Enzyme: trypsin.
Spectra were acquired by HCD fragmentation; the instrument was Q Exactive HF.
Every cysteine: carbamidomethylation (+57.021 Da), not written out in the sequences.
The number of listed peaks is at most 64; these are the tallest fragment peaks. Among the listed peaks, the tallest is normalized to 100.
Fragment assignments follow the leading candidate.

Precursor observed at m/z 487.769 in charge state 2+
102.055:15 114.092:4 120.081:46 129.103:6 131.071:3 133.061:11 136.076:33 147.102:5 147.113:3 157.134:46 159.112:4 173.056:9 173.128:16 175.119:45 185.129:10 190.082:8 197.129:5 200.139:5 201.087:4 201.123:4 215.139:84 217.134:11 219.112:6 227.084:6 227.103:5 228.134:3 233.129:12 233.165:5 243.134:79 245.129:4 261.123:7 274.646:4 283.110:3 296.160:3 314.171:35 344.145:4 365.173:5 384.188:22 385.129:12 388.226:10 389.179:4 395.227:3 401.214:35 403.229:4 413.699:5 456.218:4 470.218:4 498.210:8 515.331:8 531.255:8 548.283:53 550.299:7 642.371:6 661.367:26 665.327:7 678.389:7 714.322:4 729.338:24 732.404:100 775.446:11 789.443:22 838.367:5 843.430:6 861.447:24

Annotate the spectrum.
ion	m/z
y1	175.119
y3	401.214
y4	548.283
y4++	274.646
y5	661.367
y6	732.404
y7	861.447
b2	243.134
b3	314.171
y3-NH3	384.188
y4-NH3	531.255
y7-H2O	843.430
b3-H2O	296.160
a2	215.139
int AI-CO	157.134
int AI	185.129
int EA	201.087
int FP-CO	217.134
int PE	227.103
int FP	245.129
imm. E	102.055
imm. F	120.081

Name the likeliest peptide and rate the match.
LEAIFPER 99%

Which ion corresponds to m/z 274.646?
Ion y4++ is the peak at m/z 274.646: the last 4 residues (FPER), charge 2+.

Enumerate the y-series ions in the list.
y1, y3, y4, y5, y6 and y7.

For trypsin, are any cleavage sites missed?
No site was missed.